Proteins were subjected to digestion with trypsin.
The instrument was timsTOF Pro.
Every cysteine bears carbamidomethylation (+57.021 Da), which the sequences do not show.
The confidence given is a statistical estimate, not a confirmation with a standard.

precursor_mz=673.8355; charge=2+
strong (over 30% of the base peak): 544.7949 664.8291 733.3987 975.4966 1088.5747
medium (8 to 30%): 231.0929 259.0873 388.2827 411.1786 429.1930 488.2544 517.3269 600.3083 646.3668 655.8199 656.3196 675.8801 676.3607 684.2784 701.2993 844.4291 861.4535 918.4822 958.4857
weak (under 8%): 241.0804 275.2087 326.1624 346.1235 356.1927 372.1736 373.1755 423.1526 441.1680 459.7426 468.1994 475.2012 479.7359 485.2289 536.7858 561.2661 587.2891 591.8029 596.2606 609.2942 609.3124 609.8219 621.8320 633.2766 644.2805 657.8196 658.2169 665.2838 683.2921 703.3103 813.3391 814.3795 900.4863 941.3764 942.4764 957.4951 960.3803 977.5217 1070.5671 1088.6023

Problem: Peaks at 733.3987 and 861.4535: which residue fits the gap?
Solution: The residue mass of glutamine (Q) is 128.0586, which matches the gap of 128.0548.

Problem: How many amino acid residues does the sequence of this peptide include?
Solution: It has 12 residues.

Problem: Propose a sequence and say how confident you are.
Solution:
1. EELGGQSEELKK (confidence 0.99)

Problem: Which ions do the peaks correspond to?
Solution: {"231.0929": "a2", "241.0804": "b2-H2O", "259.0873": "b2", "275.2087": "y2", "372.1736": "b3", "388.2827": "y3", "411.1786": "b4-H2O", "429.1930": "b4", "459.7426": "y8^2", "468.1994": "b5-H2O", "479.7359": "y9-NH3^2", "488.2544": "y9^2", "517.3269": "y4", "544.7949": "y10^2", "596.2606": "b6-H2O", "600.3083": "y11-H2O^2", "609.3124": "y11^2", "646.3668": "y5", "664.8291": "parent-H2O^2", "683.2921": "b7-H2O", "684.2784": "b7-NH3", "701.2993": "b7", "733.3987": "y6", "844.4291": "y7-NH3", "861.4535": "y7", "918.4822": "y8", "941.3764": "b9-H2O", "957.4951": "y9-H2O", "958.4857": "y9-NH3", "975.4966": "y9", "1070.5671": "y10-H2O", "1088.6023": "y10"}